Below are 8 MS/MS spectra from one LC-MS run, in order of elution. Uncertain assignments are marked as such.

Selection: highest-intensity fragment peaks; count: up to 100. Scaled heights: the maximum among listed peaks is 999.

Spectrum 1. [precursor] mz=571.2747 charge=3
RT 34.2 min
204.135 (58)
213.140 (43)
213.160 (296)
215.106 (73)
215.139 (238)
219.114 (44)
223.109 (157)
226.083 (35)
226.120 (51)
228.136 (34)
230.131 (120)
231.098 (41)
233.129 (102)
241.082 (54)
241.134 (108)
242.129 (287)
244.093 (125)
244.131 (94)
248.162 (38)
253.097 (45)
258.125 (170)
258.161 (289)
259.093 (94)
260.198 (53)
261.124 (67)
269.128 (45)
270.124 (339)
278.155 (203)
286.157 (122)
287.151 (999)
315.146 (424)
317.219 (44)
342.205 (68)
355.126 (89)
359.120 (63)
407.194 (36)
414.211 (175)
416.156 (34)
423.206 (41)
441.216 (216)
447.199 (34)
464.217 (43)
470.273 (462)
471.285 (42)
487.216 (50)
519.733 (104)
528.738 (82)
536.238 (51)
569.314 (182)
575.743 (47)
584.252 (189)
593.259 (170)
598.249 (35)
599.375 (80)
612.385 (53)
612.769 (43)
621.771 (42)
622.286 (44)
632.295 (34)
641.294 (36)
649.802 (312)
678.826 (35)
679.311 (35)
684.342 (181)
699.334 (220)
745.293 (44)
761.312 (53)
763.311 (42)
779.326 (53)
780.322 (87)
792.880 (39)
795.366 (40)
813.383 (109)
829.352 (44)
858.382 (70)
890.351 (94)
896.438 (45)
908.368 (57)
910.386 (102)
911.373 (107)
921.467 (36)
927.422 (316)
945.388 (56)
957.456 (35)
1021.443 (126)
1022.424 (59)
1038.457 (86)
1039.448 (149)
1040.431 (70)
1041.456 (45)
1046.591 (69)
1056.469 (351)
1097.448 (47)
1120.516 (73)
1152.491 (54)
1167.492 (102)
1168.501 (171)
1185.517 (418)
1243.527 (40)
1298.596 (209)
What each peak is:
ion	m/z
int. VL	213.16
int. EN-H2O	226.08
int. EE-CO	231.10
int. EE-H2O	241.08
int. EN	244.09
int. DK	244.13
int. WV-CO	258.16
int. EE	259.09
y2-NH3	261.12
y2	278.16
int. WV	286.16
a2	287.15
b2	315.15
int. VLE	342.21
int. NED	359.12
y6²⁺	407.19
b3	414.21
y3-H2O	423.21
y3	441.22
y7²⁺	464.22
int. NEDK	487.22
y8-H2O²⁺	519.73
y8²⁺	528.74
int. EDKY	536.24
y4	569.31
y9-H2O²⁺	584.25
y9²⁺	593.26
y10-NH3²⁺	641.29
y10²⁺	649.80
y5	684.34
y11²⁺	699.33
y6-H2O	795.37
y6	813.38
y7	927.42
y8-H2O	1038.46
y8-NH3	1039.45
y8	1056.47
y9-H2O	1167.49
y9	1185.52
y10	1298.60
Suggested sequence: (cam)-AWVLEENEDKYMK, 65%; else another sequence or form, 35%
Observed mass: 1710.802 Da

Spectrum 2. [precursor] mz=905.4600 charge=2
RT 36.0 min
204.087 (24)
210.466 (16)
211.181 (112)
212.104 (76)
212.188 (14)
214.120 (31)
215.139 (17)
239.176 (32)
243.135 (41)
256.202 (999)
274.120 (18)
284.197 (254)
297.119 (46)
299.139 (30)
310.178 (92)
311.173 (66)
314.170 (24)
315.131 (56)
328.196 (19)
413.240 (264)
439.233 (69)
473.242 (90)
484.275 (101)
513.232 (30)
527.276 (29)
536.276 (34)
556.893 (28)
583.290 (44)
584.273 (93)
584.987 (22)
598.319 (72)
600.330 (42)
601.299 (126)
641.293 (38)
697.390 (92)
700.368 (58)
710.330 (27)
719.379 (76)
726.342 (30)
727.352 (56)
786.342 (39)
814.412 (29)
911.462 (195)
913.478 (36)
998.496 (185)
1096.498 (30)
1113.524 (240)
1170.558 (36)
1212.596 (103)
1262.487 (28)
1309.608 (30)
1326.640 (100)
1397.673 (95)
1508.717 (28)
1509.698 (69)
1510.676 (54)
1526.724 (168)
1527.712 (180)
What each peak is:
ion	m/z
int. PN	212.10
int. NV	214.12
int. IE-CO	215.14
int. IE	243.14
a2	256.20
b2	284.20
int. EAN-H2O	297.12
y2	310.18
int. PNV	311.17
int. IEA	314.17
int. EAN	315.13
b3	413.24
int. PNVQ	439.23
y3	473.24
b4	484.28
y4-H2O	583.29
y4-NH3	584.27
b5	598.32
y4	601.30
b6	697.39
y5	700.37
y6	814.41
y7	911.46
y8	998.50
y9-NH3	1096.50
y9	1113.52
y10	1212.60
y11-NH3	1309.61
y11	1326.64
y12	1397.67
y13-H2O	1508.72
y13-NH3	1509.70
y13	1526.72
Suggested sequence: (cam)-LIEANVDSPNVQYYK, 65%; else another sequence or form, 35%
Observed mass: 1808.905 Da

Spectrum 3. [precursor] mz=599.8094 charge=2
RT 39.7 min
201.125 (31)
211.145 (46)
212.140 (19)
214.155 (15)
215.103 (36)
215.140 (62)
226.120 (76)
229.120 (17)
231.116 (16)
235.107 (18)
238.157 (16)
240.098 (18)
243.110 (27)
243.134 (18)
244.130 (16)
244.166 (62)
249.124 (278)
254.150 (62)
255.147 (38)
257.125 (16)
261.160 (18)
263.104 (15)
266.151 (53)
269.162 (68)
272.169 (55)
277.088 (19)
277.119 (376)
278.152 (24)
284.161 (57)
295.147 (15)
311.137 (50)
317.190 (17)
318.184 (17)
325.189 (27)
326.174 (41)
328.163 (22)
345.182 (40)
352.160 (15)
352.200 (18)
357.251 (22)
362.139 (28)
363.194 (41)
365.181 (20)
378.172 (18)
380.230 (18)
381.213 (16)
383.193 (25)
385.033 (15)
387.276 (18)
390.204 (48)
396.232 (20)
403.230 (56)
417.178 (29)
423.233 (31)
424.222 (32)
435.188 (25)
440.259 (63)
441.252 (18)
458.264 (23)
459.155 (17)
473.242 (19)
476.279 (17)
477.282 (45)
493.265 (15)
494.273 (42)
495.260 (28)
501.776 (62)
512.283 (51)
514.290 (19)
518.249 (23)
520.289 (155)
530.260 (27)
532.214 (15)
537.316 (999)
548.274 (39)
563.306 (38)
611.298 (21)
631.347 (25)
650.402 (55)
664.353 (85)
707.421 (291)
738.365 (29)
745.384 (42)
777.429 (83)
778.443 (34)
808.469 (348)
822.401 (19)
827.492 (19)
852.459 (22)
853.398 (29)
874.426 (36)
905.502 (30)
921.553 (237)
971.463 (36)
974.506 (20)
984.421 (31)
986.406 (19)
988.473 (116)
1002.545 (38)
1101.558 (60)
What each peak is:
ion	m/z
b2	211.15
b3	325.19
y3	403.23
y4	518.25
y5	631.35
y6	745.38
y7	874.43
y8	988.47
y9	1101.56
Suggested sequence: PLNENLDIDR, 90%
Mods: none
Monoisotopic mass: 1197.5990 Da
Error: +4.4 ppm
Bond coverage: 7 of 9
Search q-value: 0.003
Observed mass: 1197.604 Da
Specificity: one end was not made by the enzyme
Order not fixed by the main ion series: I8-R10

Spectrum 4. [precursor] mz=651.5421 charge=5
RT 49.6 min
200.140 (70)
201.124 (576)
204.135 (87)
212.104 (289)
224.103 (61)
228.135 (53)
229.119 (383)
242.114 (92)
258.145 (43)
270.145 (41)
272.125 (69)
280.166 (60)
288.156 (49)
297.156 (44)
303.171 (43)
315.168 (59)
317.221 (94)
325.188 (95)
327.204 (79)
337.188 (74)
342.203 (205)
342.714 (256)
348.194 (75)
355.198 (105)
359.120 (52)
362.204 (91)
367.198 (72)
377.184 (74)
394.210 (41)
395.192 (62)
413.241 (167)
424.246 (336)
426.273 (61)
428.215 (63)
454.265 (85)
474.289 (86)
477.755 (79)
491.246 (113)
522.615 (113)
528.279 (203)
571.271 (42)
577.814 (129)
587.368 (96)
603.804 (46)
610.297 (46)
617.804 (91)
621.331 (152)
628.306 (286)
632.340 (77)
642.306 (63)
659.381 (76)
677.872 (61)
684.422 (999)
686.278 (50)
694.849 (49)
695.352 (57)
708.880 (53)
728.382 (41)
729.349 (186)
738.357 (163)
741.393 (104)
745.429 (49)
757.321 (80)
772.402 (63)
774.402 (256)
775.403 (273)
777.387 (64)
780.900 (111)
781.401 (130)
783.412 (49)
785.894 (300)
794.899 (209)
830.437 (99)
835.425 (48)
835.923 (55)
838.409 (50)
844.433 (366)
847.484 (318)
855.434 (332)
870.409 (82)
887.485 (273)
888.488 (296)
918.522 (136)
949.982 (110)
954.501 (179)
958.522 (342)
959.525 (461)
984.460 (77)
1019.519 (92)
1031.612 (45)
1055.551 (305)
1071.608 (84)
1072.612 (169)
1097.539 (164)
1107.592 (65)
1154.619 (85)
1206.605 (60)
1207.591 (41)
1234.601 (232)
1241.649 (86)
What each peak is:
ion	m/z
int. PGS-H2O	224.10
int. PGS	242.11
y2-NH3	258.15
int. SVT-H2O	270.15
b3	272.13
int. SVT	288.16
int. NLS-H2O	297.16
int. NLS	315.17
int. PNL	325.19
int. VNI	327.20
int. PGSL	355.20
y3	362.20
int. VYN	377.18
int. PGSLV	454.27
y8²⁺	477.76
y4	491.25
y14³⁺	522.62
y9²⁺	528.28
y10²⁺	577.81
y5-H2O	610.30
b11²⁺	617.80
y11²⁺	621.33
y5	628.31
y12²⁺	677.87
b14-H2O²⁺	729.35
b14²⁺	738.36
y6	741.39
b7	757.32
y14²⁺	783.41
b15-H2O²⁺	785.89
b15²⁺	794.90
b16-H2O²⁺	835.43
b16-NH3²⁺	835.92
y7-NH3	838.41
b16²⁺	844.43
y7	855.43
b8	870.41
b18²⁺	949.98
y8	954.50
b9	984.46
y9	1055.55
b10	1097.54
y10	1154.62
a11	1206.61
b11	1234.60
y11	1241.65
Suggested sequence: N(deam)GVYNHAINLHPGSLVPNLSVTVNIHESQK as its M+1 isotope, 90%
Mods: deamidation on N1
Monoisotopic mass: 3251.6687 Da
Bond coverage: 19 of 29
Protein's organism: Galleria mellonella
Observed mass: 3252.674 Da (M+1 peak)
Order not fixed by the main ion series: N1-V3, Y4-A7, P12-S14, P17-N18, S28-K30

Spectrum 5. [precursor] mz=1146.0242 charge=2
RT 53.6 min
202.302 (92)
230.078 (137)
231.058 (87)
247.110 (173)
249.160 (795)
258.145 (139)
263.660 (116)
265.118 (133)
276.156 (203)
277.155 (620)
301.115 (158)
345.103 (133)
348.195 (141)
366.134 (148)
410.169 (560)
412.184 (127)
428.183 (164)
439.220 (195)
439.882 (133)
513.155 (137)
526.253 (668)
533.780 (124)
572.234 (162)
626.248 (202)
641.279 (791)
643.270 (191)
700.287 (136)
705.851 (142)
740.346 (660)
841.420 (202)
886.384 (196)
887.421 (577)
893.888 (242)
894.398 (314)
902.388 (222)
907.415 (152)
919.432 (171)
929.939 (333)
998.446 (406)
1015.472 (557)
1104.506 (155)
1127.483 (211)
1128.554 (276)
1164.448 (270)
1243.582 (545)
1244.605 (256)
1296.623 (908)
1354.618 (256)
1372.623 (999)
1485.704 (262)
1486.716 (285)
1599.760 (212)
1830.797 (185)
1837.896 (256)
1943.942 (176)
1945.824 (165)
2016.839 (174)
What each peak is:
ion	m/z
int. ND	230.08
a2	249.16
y2-H2O	258.15
y2	276.16
b2	277.16
int. AND	301.12
int. NDD	345.10
b3	348.20
y3	439.22
y4	526.25
y5	641.28
y6	740.35
y7	887.42
b8-NH3	902.39
b8	919.43
y8-NH3	998.45
y8	1015.47
y9	1128.55
y10	1243.58
y11-H2O	1354.62
y11	1372.62
y12	1485.70
y12 13C	1486.72
y13	1599.76
Suggested sequence: YLANDDNIEDIQFVDSYEK, 99%
Mods: none
Monoisotopic mass: 2290.0277 Da
Error: +2.7 ppm
Bond coverage: 14 of 18
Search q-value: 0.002
Protein's organism: Galleria mellonella
Observed mass: 2290.034 Da
Specificity: one end was not made by the enzyme
Order not fixed by the main ion series: Y1-L2, N4-D6, E18-K19

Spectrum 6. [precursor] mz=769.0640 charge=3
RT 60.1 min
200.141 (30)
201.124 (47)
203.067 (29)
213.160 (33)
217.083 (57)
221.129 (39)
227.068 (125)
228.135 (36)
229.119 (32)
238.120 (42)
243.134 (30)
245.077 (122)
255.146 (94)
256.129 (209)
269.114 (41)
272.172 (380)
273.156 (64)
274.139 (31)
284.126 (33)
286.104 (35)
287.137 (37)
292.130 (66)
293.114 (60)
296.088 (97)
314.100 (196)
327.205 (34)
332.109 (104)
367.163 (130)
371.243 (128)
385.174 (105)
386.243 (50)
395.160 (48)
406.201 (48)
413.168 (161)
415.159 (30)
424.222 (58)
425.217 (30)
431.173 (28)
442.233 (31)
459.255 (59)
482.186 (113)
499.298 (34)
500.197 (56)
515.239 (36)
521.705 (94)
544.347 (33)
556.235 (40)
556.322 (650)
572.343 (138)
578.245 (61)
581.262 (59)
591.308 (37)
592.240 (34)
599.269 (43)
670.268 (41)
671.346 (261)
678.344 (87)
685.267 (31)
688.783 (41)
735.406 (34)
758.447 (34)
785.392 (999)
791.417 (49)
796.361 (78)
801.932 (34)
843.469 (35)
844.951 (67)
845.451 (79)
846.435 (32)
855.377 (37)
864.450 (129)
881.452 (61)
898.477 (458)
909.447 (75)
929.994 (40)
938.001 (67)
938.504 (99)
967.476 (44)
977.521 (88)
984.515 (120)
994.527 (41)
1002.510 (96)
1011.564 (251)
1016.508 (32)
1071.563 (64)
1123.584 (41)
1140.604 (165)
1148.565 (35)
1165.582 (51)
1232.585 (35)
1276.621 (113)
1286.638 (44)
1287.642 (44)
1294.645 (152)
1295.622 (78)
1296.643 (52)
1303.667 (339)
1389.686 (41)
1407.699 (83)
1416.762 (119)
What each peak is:
ion	m/z
a2	217.08
b2-H2O	227.07
b2	245.08
y2-NH3	255.15
int. SVS-H2O	256.13
y2	272.17
int. SVS	274.14
b3-H2O	314.10
b3	332.11
y3	371.24
int. IYE	406.20
b4-H2O	413.17
b4	431.17
y4	499.30
b5-H2O	500.20
y5	556.32
b6-H2O	599.27
y14²⁺	844.95
y14²⁺ 13C	845.45
y16²⁺	938.00
y16²⁺ 13C	938.50
Suggested sequence: EDSVSVSK(cm)IYELLNNGQVPR, 35%; else another sequence or form, 65%
Observed mass: 2304.170 Da

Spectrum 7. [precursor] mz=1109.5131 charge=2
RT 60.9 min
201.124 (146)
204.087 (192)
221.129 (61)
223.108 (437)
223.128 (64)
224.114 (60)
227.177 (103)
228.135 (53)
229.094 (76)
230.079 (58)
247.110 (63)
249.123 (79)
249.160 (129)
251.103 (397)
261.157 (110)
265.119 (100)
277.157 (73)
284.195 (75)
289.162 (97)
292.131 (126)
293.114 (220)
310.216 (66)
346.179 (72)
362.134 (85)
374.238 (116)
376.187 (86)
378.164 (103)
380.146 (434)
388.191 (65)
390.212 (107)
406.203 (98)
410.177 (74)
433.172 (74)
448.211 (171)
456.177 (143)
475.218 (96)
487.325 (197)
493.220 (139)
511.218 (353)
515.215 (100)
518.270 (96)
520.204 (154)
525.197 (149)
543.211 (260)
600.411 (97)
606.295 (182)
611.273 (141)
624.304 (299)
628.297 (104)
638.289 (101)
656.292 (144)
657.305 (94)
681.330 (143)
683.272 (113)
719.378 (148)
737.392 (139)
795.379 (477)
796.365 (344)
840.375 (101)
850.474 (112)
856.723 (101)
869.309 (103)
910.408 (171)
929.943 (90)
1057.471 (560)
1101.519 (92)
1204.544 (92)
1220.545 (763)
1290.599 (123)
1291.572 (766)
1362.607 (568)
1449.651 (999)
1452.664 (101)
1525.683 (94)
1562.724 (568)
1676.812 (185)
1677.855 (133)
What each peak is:
ion	m/z
int. LS	201.12
a2	223.11
a2 13C	224.11
int. LL	227.18
int. N(deam)N	230.08
int. YL-CO	249.16
b2	251.10
int. YE-CO	265.12
int. YL	277.16
y2	289.16
int. YQ	292.13
int. YE	293.11
b3-H2O	362.13
b3	380.15
y3	390.21
int. YEY	456.18
a4	515.22
y4	518.27
b4-H2O	525.20
b4	543.21
a5	628.30
b5-H2O	638.29
b5	656.29
y5	681.33
y6	795.38
y7	910.41
y8	1057.47
y9	1220.55
b11-H2O	1290.60
y10	1291.57
y11	1362.61
y12	1449.65
y13	1562.72
Suggested sequence: SYEYLLSAAYFN(deam)NYQTNR, 65%; else SYEYLLSAAYFNN(deam)YQTNR, 35%
The peaks do not settle the modification site.
Observed mass: 2217.012 Da

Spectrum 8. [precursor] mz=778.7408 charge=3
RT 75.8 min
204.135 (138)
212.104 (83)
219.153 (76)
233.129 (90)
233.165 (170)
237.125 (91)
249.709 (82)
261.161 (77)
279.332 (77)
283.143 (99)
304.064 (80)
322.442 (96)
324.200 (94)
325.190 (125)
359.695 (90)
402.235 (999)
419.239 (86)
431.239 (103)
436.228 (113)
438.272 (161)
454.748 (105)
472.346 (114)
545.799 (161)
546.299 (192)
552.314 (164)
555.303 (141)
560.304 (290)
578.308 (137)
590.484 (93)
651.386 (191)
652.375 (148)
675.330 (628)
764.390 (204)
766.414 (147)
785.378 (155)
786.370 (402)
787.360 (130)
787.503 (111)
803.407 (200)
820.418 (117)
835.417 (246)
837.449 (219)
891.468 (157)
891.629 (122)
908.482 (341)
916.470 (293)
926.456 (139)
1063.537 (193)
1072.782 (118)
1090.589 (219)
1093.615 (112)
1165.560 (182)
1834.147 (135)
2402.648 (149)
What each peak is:
ion	m/z
y2	204.14
b2	212.10
int. FL-CO	233.17
int. FL	261.16
b3	325.19
y4	402.24
b4	438.27
b5	552.31
y6	560.30
b6	651.39
y7	675.33
b7	766.41
y8-H2O	785.38
y8-NH3	786.37
b8-NH3	820.42
b8	837.45
b9-NH3	891.47
b9	908.48
y9	916.47
y10	1063.54
b11-H2O	1090.59
Suggested sequence: NPLLNVDAAVTYFLQN(deam)SAPTGK, 99%
Mods: deamidation on N16
Monoisotopic mass: 2333.1903 Da
Error: +4.4 ppm
Bond coverage: 14 of 21
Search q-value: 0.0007
Observed mass: 2333.201 Da
Order not fixed by the main ion series: N1-P2, V10-Y12, L14-Q15, S17-A18, P19-T20, G21-K22

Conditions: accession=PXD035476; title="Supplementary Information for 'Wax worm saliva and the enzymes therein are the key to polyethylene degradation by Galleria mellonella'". The analysed material came from Galleria mellonella. Recorded for this sample: material: saliva; time: larva; medium: beeswax. Protein cleavage by trypsin. Spectrometer: Q Exactive HF.